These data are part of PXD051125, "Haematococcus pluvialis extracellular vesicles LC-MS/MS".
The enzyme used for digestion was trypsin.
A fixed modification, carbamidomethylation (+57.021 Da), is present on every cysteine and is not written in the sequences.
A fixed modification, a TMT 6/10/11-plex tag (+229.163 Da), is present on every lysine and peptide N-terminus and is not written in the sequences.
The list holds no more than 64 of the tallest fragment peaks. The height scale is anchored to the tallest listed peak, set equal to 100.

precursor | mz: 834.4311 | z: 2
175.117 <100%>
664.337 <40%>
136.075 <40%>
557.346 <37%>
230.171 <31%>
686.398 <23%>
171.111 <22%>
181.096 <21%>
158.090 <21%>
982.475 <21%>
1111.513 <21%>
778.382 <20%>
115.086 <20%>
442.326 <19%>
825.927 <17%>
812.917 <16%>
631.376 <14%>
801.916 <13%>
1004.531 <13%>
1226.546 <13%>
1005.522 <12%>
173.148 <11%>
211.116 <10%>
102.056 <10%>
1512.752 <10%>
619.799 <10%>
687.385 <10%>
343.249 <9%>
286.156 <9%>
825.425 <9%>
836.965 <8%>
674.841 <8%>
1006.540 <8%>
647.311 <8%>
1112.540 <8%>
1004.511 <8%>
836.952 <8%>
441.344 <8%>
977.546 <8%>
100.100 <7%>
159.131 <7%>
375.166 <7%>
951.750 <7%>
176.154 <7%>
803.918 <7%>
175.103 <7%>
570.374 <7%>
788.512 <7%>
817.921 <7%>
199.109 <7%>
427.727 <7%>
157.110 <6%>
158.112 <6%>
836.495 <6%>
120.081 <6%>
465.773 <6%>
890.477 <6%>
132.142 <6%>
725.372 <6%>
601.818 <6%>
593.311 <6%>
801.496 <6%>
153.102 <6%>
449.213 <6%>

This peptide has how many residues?
13 residues.

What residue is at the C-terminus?
Arginine [R].

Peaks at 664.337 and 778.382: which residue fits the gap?
The distance between the peaks is 114.045, which fits the residue mass of asparagine (N), 114.043.

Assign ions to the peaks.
{"175.117": "y1 +R", "664.337": "y6", "778.382": "y7 +N", "982.475": "y9 +GF", "1111.513": "y10 +E", "1226.546": "y11 +D", "343.249": "b1 +L", "442.326": "b2 +V", "557.346": "b3 +D", "686.398": "b4 +E", "890.477": "b6 +GF", "1004.531": "b7 +N", "157.110": "y1-H2O", "158.090": "y1-NH3", "286.156": "y3-NH3", "449.213": "y4-NH3", "647.311": "y6-NH3", "825.425": "parent-H2O^2", "825.927": "parent-NH3^2", "171.111": "internal-PT-CO", "181.096": "internal-PT-H2O", "199.109": "internal-PT", "102.056": "Imm-E", "120.081": "Imm-F", "136.075": "Imm-Y", "230.171": "tag ion"}

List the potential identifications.
LVDEGFNPTYGAR
Match confidence: secure

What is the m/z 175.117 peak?
m/z 175.117 = y1; the last residue (R), charge 1+.

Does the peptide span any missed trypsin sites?
No.

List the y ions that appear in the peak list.
y1, y6, y7, y9, y10 and y11.

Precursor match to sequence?
Against the calculated m/z of 834.4332, the error is -2.5 ppm.